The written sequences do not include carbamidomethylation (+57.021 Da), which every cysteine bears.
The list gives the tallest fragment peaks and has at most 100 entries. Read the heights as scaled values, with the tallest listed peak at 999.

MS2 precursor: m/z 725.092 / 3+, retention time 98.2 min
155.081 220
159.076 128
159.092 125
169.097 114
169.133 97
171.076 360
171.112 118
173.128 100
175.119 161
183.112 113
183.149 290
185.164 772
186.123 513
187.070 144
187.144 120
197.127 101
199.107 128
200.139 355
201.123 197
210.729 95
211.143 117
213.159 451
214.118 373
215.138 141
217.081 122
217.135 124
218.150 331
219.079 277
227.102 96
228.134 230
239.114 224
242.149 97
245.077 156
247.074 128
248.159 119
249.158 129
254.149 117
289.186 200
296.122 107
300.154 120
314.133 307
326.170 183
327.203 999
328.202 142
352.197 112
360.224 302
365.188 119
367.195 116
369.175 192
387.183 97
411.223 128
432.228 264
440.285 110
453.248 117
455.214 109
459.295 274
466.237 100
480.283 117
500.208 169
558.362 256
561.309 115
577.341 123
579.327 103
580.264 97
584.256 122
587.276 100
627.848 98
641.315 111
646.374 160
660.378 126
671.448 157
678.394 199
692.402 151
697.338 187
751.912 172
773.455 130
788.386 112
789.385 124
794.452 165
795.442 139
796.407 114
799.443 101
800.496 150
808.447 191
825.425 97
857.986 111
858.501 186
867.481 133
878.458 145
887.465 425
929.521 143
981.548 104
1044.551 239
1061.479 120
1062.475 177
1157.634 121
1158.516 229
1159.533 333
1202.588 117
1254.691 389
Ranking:
  VINIHTIKPLDEELVVAAAK: 0.99
Formula: C99H169N25O29
Observed mass: 2172.254 Da
Residues the ladder does not order: V1-I2, I7-K8, A19-K20
Matched peaks: 327.203 -> b3 | 185.164 -> a2 | 213.159 -> b2 | 1254.691 -> y12 | 214.118 -> AAA internal | 200.139 -> y2-H2O | 218.150 -> y2 | 360.224 -> y4 | 459.295 -> y5 | 558.362 -> y6 | 1044.551 -> y10 | 289.186 -> y3 | 678.394 -> b6 | 201.123 -> y2-NH3 | 808.447 -> b14^2+ | 697.338 -> PLDEEL internal | 858.501 -> y16-H2O^2+ | 326.170 -> PLD internal | 751.912 -> b13^2+ | 671.448 -> y7 | 800.496 -> y8 | 929.521 -> y9 | 867.481 -> y16^2+ | 773.455 -> b7-H2O | 660.378 -> b6-H2O | 577.341 -> b5 | 584.256 -> PLDEE internal | 1157.634 -> y11 | 352.197 -> IHT internal | 857.986 -> b15^2+ | 440.285 -> b4 | 455.214 -> PLDE internal | 579.327 -> y11^2+ | 799.443 -> b14-H2O^2+ | 466.237 -> NIHT internal | 627.848 -> y12^2+ | 242.149 -> VAA internal

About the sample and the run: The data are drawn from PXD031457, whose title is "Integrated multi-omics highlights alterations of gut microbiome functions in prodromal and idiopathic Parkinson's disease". Multi-omics study (metagenomics, metatranscriptomics, metabolomics and metaproteomics) of fecal microbiomes from people with Parkinson's disease, people with idiopathic REM sleep behaviour disorder (a prodrome of Parkinson's disease) and healthy controls. These runs are label-free metaproteomics of stool samples, aimed at functional differences of the gut microbiome between the groups. Sample details: organism: human gut metagenome; material: feces. Proteolytic enzyme: trypsin. Tandem mass spectra were obtained on Q Exactive HF.